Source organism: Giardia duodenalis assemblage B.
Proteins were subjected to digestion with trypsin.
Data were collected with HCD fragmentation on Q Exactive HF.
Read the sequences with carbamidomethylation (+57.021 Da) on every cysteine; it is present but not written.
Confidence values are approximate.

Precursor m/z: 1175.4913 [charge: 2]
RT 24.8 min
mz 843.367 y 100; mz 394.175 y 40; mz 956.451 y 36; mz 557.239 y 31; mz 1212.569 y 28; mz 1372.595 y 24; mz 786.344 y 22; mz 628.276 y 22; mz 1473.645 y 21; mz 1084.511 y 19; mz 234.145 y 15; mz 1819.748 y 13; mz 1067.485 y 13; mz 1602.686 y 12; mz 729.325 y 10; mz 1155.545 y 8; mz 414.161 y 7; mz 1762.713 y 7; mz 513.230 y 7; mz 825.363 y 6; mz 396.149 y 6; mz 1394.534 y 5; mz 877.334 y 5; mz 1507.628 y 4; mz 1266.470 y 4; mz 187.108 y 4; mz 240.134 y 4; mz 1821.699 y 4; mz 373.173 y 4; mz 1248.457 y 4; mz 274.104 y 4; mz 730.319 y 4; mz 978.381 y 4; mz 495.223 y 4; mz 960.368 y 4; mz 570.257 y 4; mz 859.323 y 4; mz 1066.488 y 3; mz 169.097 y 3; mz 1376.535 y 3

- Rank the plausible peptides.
    VSADGTGCETCGAQIGGTAYCSK (confidence 99%)

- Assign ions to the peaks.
  b2-H2O = 169.10, b2 = 187.11, y2 = 234.15, b3-H2O = 240.13, internal SAD = 274.10, b4 = 373.17, y3 = 394.18, b6-H2O = 513.23, y4 = 557.24, b7-H2O = 570.26, y5 = 628.28, y6 = 729.33, y7 = 786.34, y8-H2O = 825.36, y8 = 843.37, b9-H2O = 859.32, b9 = 877.33, y9 = 956.45, b10-H2O = 960.37, b10 = 978.38, y10-H2O = 1066.49, y10-NH3 = 1067.49, y10 = 1084.51, y11 = 1155.55, y12 = 1212.57, b13-H2O = 1248.46, b13 = 1266.47, y13 = 1372.60, b14 = 1394.53, y14 = 1473.65, b15 = 1507.63, y15 = 1602.69, y16 = 1762.71, y17 = 1819.75

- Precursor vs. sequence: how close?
  The calculated m/z equals 1175.4908; accordingly, the error equals +0.4 ppm.